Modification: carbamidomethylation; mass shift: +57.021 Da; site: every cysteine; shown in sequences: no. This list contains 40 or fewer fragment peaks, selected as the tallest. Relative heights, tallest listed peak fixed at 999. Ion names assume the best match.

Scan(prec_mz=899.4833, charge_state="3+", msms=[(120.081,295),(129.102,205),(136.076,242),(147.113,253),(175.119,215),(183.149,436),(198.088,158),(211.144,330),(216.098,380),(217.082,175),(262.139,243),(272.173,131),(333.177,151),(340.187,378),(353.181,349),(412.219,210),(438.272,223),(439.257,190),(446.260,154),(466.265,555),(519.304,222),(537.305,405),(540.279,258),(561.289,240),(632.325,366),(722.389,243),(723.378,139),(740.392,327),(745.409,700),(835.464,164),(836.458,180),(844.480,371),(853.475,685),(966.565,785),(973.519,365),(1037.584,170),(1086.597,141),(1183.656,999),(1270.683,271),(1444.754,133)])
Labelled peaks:
m/z 147.113: y1 +K
m/z 262.139: y2 +D
m/z 333.177: y3 +A
m/z 446.260: y4 +L
m/z 561.289: y5 +D
m/z 632.325: y6 +A
m/z 745.409: y7 +L
m/z 844.480: y8 +V
m/z 973.519: y9 +E
m/z 1086.597: y10 +L
m/z 1183.656: y11 +P
m/z 1270.683: y12 +S
m/z 1444.754: y14 +SS
m/z 211.144: b2 +LP
m/z 412.219: b4 +SN
m/z 740.392: b7 +IQS
m/z 853.475: b8 +I
m/z 966.565: b9 +I
m/z 129.102: y1-H2O
m/z 722.389: b7-H2O
m/z 835.464: b8-H2O
m/z 836.458: b8-NH3
m/z 183.149: a2
m/z 198.088: int(QS-H2O)
m/z 216.098: int(QS)
m/z 340.187: int(PLE)
m/z 439.257: int(PLEV)
m/z 540.279: int(PSNIQ)
First choice: LPSNIQSIIASQSSSPLEVLADLADK - 99%
Mods: none | Mass error: +0.0 ppm | Bond coverage: 18 of 25 | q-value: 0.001 | Residues the ladder does not order: L1-P2, S3-N4, I5-S7, A10-Q12

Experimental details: The study covers Spodoptera frugiperda and Trichoplusia ni. Sample conditions: strain: Sf21; material: cells; extract: tryptic peptides, high pH reversed-phase prefractionated; method: MaxQuant Andromeda peak list, HCD FTMS. The proteins were cleaved with trypsin. Processing: isotope clusters collapsed and converted to charge 1; other peaks left as measured.